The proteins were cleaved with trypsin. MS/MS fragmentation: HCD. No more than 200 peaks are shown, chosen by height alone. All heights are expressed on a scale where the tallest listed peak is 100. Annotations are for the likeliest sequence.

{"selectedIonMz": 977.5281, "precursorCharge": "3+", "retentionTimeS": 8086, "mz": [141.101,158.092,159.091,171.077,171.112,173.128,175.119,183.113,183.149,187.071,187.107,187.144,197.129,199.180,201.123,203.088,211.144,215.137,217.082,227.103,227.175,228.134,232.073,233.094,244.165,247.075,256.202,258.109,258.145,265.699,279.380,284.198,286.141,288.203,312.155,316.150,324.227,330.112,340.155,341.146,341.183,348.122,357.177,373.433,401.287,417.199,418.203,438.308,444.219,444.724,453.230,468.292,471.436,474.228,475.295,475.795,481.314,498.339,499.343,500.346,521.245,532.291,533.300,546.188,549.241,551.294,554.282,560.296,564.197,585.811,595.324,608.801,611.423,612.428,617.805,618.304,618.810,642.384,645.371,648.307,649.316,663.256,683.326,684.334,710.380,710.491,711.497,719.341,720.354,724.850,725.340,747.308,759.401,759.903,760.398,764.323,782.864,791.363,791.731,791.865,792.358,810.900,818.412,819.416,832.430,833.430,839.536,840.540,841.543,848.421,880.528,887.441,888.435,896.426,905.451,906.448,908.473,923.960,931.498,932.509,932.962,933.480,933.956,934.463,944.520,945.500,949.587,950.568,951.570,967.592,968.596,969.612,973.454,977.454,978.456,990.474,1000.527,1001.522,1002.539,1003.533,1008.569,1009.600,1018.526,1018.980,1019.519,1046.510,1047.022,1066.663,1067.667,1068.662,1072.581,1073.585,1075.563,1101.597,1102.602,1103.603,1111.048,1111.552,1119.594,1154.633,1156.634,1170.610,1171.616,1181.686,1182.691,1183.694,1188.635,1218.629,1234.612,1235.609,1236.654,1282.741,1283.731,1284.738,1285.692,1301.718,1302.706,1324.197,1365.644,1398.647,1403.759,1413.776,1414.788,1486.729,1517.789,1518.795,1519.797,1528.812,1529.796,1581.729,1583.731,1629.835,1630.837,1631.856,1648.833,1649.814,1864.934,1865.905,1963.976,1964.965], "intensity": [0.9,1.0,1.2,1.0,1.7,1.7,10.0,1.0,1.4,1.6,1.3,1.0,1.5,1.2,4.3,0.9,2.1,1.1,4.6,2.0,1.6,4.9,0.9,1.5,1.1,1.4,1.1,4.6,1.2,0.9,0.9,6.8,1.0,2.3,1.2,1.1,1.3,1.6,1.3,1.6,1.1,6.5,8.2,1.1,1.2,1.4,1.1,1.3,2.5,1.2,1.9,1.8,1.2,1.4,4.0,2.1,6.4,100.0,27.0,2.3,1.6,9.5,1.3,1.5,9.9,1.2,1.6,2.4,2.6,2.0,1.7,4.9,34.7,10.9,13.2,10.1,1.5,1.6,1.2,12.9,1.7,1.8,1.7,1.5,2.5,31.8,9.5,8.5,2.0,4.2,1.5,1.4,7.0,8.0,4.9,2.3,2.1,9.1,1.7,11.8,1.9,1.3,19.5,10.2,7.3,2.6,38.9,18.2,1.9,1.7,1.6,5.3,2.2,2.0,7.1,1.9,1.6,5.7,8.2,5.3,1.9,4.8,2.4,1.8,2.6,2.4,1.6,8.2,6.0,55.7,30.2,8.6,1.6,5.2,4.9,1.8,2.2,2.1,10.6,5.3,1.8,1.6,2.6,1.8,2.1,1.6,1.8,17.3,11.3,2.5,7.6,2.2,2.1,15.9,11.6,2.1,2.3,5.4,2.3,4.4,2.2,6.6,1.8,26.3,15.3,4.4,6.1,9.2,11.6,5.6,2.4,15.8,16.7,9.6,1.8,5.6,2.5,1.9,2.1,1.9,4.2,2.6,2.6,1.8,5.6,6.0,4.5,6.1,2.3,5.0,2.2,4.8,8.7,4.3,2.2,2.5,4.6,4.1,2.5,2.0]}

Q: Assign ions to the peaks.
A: 158.092 [y1-NH3] | 171.112 [b2] | 173.128 [int(SI-CO)] | 175.119 [y1] | 183.113 [int(SI-H2O)] | 183.149 [int(IP-CO)] | 187.107 [int(VS)] | 187.144 [int(IT-CO)] | 197.129 [int(IT-H2O)] | 199.180 [int(LL-CO)] | 201.123 [int(SI)] | 211.144 [int(IP)] | 215.137 [int(IT)] | 217.082 [int(TD)] | 227.103 [int(PE)] | 227.175 [int(LL)] | 228.134 [int(VQ)] | 233.094 [int(MT)] | 247.075 [int(DM)] | 256.202 [a3] | 258.109 [int(QE)] | 258.145 [int(AVS)] | 284.198 [b3] | 288.203 [y2] | 316.150 [int(TDV)] | 324.227 [int(IPL)] | 330.112 [int(TDM-H2O)] | 341.146 [int(PEN)] | 348.122 [int(TDM)] | 357.177 [int(VQE)] | 401.287 [y3] | 417.199 [int(SITD)] | 475.295 [y8-H2O²⁺] | 475.795 [y8-H2O²⁺ M+1] | 481.314 [y4-NH3] | 498.339 [y4] | 499.343 [y4 M+1] | 500.346 [y4 M+2] | 549.241 [int(PENAH)] | 585.811 [b12-H2O²⁺] | 611.423 [y5] | 612.428 [y5 M+1] | 648.307 [int(PENAHV)] | 649.316 [int(PENAHV) M+1] | 710.491 [y6] | 711.497 [y6 M+1] | 759.401 [b15²⁺] | 759.903 [b15²⁺ M+1] | 760.398 [b15²⁺ M+2] | 832.430 [b8] | 833.430 [b8 M+1] | 839.536 [y7] | 840.540 [y7 M+1] | 841.543 [y7 M+2] | 923.960 [b18-H2O²⁺] | 931.498 [b9] | 932.509 [b9 M+1] | 932.962 [b18²⁺] | 949.587 [y8-H2O] | 950.568 [y8-NH3] | 951.570 [y8-NH3 M+1] | 967.592 [y8] | 968.596 [y8 M+1] | 1002.539 [b10] | 1003.533 [b10 M+1] | 1066.663 [y9] | 1067.667 [y9 M+1] | 1068.662 [y9 M+2] | 1101.597 [b11] | 1102.602 [b11 M+1] | 1103.603 [b11 M+2] | 1111.048 [b21²⁺] | 1111.552 [b21²⁺ M+1] | 1181.686 [y10] | 1182.691 [y10 M+1] | 1183.694 [y10 M+2] | 1188.635 [b12] | 1282.741 [y11] | 1301.718 [b13] | 1324.197 [y24²⁺] | 1413.776 [y12] | 1414.788 [y12 M+1] | 1517.789 [b15] | 1518.795 [b15 M+1] | 1519.797 [b15 M+2] | 1528.812 [y13] | 1629.835 [y14] | 1630.837 [b16-H2O] | 1648.833 [b16] | 1963.976 [b19] | 1964.965 [b19 M+1]

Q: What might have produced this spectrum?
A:
1) LGIPENAHVAVSITDMTDVQEVIPLLR: 99%